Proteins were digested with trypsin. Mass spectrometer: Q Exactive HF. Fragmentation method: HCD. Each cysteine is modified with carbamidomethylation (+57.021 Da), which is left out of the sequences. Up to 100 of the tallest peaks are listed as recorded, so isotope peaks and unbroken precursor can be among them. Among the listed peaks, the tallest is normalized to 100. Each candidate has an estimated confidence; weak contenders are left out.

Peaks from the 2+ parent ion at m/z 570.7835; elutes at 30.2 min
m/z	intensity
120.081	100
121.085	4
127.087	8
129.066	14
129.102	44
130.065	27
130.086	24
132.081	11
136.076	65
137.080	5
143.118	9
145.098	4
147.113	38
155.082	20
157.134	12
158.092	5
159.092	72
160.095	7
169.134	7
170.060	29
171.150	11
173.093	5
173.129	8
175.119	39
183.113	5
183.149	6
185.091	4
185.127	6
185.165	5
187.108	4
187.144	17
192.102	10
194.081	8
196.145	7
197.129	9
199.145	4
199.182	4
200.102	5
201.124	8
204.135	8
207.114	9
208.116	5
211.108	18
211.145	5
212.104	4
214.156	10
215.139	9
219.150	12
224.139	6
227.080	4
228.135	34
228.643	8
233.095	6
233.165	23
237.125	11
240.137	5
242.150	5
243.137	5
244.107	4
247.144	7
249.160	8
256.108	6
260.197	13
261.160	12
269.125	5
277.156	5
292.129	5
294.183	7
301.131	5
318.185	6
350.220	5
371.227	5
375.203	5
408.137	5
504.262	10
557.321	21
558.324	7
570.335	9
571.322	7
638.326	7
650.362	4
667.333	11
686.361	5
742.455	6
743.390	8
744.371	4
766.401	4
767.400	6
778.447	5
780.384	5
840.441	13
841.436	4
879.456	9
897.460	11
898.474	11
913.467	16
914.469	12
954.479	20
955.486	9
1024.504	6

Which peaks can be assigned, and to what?
175.119: y1 +R
557.321: y4 +PWV
686.361: y5 +E
743.390: y6 +G
840.441: y7 +P
897.460: y8 +G
954.479: y9 +G
244.107: b2 +WG
301.131: b3 +G
158.092: y1-NH3
879.456: y8-H2O
159.092: imm(W)
160.095: imm(W) M+1
558.324: y4 M+1
955.486: y9 M+1

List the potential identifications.
#1 WGGPGEPWVR, 99%

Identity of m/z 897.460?
The peak at m/z 897.460 belongs to y8, i.e. the last 8 residues (GPGEPWVR), charge 1+.

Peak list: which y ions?
y1, y4, y5, y6, y7, y8 and y9.

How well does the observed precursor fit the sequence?
Theory gives m/z 570.7829; the error is then +1.1 ppm.

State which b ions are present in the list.
b2 and b3.